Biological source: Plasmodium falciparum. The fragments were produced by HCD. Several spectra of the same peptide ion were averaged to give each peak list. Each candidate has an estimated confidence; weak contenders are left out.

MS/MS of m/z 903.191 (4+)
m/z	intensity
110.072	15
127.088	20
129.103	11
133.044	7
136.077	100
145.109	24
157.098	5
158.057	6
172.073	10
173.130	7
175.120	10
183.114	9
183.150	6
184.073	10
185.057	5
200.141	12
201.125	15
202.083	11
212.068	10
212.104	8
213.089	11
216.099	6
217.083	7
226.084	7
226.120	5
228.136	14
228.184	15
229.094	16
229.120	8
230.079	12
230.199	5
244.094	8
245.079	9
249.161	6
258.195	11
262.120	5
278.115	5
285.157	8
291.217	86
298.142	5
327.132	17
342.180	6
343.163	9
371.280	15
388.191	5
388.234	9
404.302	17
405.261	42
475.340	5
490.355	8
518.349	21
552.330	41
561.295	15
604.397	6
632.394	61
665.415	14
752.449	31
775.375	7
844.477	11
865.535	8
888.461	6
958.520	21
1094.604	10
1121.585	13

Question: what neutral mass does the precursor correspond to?
Take the m/z, subtract 1.00728, multiply what remains by 4, and you get 3608.735 Da.

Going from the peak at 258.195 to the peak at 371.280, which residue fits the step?
Observed 113.085, residue mass 113.084, matched to leucine or isoleucine (L/I).

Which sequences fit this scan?
  (+144.10)-LLFNPDNYYIDENNSSMNNINDISLFNK(+144.10) (99%)

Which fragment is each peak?
291.217 (y1) | 405.261 (y2) | 552.330 (y3) | 665.415 (y4) | 752.449 (y5) | 865.535 (y6) | 1094.604 (y8) | 258.195 (b1) | 371.280 (b2) | 518.349 (b3) | 632.394 (b4) | 844.477 (b6) | 958.520 (b7) | 1121.585 (b8) | 388.234 (y2-NH3) | 230.199 (a1) | 490.355 (a3) | 604.397 (a4) | 173.130 (internal IS-CO) | 183.114 (internal IS-H2O) | 184.073 (internal NS-H2O) | 200.141 (internal NI-CO) | 201.125 (internal IS) | 202.083 (internal NS) | 212.104 (internal NP) | 213.089 (internal PD) | 216.099 (internal EN-CO) | 217.083 (internal DE-CO) | 226.084 (internal EN-H2O) | 228.136 (internal NI) | 229.094 (internal NN) | 229.120 (internal ID) | 230.079 (internal DN) | 244.094 (internal EN) | 245.079 (internal DE) | 262.120 (internal FN) | 278.115 (internal NY) | 327.132 (internal YY) | 342.180 (internal NNI) | 343.163 (internal IND) | 136.077 (imm(Y)) | 145.109 (tag ion)

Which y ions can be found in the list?
y1, y2, y3, y4, y5, y6 and y8.